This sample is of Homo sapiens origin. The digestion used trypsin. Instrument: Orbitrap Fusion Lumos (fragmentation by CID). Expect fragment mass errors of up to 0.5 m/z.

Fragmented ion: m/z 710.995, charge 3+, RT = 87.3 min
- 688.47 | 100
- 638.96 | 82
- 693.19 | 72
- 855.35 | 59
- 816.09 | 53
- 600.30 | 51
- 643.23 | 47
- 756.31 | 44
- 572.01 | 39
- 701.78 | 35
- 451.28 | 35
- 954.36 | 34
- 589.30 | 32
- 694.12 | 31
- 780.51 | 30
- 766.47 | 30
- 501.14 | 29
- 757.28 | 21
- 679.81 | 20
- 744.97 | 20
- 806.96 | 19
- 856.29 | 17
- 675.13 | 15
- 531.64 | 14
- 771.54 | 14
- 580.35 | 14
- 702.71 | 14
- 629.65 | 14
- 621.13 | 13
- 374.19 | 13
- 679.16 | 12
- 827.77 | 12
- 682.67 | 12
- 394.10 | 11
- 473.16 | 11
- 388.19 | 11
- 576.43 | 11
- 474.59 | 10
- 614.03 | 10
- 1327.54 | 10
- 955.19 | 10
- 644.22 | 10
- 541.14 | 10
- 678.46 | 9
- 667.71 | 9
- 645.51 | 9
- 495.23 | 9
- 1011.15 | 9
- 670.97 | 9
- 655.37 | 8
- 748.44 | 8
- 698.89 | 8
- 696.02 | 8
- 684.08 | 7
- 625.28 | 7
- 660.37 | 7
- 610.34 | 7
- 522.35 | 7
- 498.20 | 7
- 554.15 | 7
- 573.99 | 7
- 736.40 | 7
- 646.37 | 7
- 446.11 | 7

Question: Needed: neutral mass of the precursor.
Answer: 2129.963 Da, the result of (m/z minus 1.00728) times 3.

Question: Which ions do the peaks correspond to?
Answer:
| m/z | ion |
|---|---|
| 374.19 | y3++ |
| 388.19 | b3+ |
| 446.11 | y5++ |
| 451.28 | y1+ |
| 473.16 | a4+ |
| 474.59 | y6++ |
| 501.14 | b4+ |
| 531.64 | y7++ |
| 554.15 | b5-H2O+ |
| 580.35 | y8-H2O++ |
| 589.30 | y8++ |
| 600.30 | y2+ |
| 621.13 | b12++ |
| 625.28 | b6-H2O+ |
| 638.96 | y9++ |
| 643.23 | b6+ |
| 644.22 | b6+ 13C |
| 655.37 | b13-H2O++ |
| 688.47 | y10++ |
| 693.19 | b14++ |
| 744.97 | y11++ |
| 756.31 | b7+ |
| 757.28 | b7+ 13C |
| 766.47 | b15++ |
| 771.54 | y12-H2O++ |
| 780.51 | y12++ |
| 806.96 | y13-H2O++ |
| 816.09 | y13++ |
| 855.35 | b8+ |
| 856.29 | b8+ 13C |
| 954.36 | b9+ |
| 955.19 | b9+ 13C |
| 1327.54 | b13+ |

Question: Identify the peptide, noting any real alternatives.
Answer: [Acetyl]-DDDIAALVVDNGSGM[Oxidation]C[Methylthio]K[TMTpro] (prob. 99%)

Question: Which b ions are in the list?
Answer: b3, b4, b6, b7, b8, b9, b12, b13, b14 and b15.

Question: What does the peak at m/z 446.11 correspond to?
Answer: The ion y5++ gives the peak at m/z 446.11; it corresponds to the last 5 residues (SGMCK), charge 2+.

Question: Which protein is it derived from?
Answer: Actin, cytoplasmic 1 (ACTB, P60709), residues 2 to 18.